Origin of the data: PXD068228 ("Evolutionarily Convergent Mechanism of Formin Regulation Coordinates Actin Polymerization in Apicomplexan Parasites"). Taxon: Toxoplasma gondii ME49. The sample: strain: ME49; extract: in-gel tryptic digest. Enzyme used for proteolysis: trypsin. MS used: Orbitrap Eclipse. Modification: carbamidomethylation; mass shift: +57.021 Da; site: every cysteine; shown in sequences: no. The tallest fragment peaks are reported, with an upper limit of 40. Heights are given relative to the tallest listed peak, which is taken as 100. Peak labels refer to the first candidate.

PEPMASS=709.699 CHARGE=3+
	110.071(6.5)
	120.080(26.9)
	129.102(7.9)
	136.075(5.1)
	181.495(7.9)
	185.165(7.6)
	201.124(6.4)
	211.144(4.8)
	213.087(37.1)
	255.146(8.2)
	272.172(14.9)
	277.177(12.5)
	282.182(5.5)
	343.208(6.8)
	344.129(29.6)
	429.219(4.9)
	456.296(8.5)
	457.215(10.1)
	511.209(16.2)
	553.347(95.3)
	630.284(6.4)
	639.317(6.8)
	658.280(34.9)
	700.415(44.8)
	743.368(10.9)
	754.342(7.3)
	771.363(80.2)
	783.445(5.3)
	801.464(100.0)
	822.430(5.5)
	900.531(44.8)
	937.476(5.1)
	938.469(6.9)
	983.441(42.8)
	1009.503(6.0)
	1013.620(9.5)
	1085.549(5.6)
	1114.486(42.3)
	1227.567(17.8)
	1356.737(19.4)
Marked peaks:
272.172: y2
343.208: y3
456.296: y4
553.347: y5
277.177: y5^2
700.415: y6
801.464: y7
900.531: y8
1013.620: y9
1356.737: y12
511.209: b4
658.280: b5
771.363: b6
983.441: b8
1114.486: b9
1227.567: b10
255.146: y2-NH3
754.342: b6-NH3
630.284: a5
743.368: a6
201.124: int. VT
211.144: int. IP
213.087: int. PD
282.182: int. PLA
344.129: int. PDM
457.215: int. IPDM
110.071: immonium H
120.080: immonium F
Putative peptide: HMQNFIPDMLVTFPLAPR - 99%
Mods: none
Molecular formula: C98H151N25O24S2
Theoretical neutral mass: 2126.0805 Da
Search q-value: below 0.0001
From protein: Emp24/gp25L/p24 family protein (TGME49_310750, A0A125YIQ0)
Residues: 413-430
Taxon: Toxoplasma gondii
Observed mass: 2126.075 Da
Order taken from the database: H1-N4, P7-D8, P17-R18